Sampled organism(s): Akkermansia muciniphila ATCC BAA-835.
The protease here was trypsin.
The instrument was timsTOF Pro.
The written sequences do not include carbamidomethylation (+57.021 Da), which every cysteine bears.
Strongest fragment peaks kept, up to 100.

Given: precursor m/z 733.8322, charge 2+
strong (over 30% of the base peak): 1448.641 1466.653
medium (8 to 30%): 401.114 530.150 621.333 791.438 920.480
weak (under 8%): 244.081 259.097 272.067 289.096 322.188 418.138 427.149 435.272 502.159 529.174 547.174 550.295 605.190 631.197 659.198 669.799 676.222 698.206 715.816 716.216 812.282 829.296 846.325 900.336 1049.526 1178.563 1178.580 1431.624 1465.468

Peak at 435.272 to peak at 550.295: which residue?
The peaks are 115.023 apart, matching aspartate (D) with residue mass 115.027.

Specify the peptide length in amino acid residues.
Residue count: 12.

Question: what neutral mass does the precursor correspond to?
1465.650 Da, the result of (m/z minus 1.00728) times 2.

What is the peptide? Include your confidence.
QCEEEGIADIFR, secure

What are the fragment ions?
mz,ion
272.07,b2-NH3
289.10,b2
322.19,y2
401.11,b3-NH3
418.14,b3
435.27,y3
529.17,b4-H2O
530.15,b4-NH3
547.17,b4
550.30,y4
621.33,y5
659.20,b5-NH3
669.80,y11++
676.22,b5
716.22,b6-NH3
791.44,y7
829.30,b7-NH3
846.33,b7
900.34,b8-NH3
920.48,y8
1049.53,y9
1178.56,y10
1466.65,p

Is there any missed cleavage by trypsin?
No missed cleavages.